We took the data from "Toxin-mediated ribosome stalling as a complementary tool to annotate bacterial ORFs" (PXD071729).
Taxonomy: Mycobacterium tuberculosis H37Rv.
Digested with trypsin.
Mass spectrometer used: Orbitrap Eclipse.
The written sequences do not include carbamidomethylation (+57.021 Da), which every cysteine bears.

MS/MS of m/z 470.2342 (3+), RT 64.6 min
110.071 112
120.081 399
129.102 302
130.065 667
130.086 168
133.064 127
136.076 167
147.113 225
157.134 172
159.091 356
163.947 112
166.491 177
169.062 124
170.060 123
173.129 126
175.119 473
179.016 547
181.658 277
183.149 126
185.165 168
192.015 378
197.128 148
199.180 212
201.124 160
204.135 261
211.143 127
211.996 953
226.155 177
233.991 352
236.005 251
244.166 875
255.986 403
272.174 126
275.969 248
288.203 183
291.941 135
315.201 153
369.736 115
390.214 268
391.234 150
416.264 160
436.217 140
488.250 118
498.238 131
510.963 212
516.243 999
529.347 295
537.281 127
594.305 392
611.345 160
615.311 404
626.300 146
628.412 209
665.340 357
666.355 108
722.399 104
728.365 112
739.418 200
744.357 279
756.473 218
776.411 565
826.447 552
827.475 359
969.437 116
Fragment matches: y1 +K at 147.113, y2 +G at 204.135, y3 +W at 390.214, y4 +F at 537.281, y5 +G at 594.305, y6 +A at 665.340, b4 at 516.243, b5 +V at 615.311, b6 +E at 744.357, y1-H2O at 129.102, y1-NH3 at 130.086, b4-H2O at 498.238, a4 at 488.250, imm(F) at 120.081, imm(W) at 159.091
Putative peptide: TREEVEAGFWGK [near certain, 99%]
Modifications: none
Mass error: +1.8 ppm
Explained intensity: 28%
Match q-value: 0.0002
Protein: Trehalose monomycolate exporter MmpL3 (mmpL3, P9WJV5)
Position in protein: 376-387
Order not fixed by the main ion series: T1-E4
Probably co-isolated: IAQVIQIR/2 at m/z 470.80, with y1 at 175.119, y2 at 288.203, y3 at 416.264, y4 at 529.347, y5 at 628.412, y6 at 756.473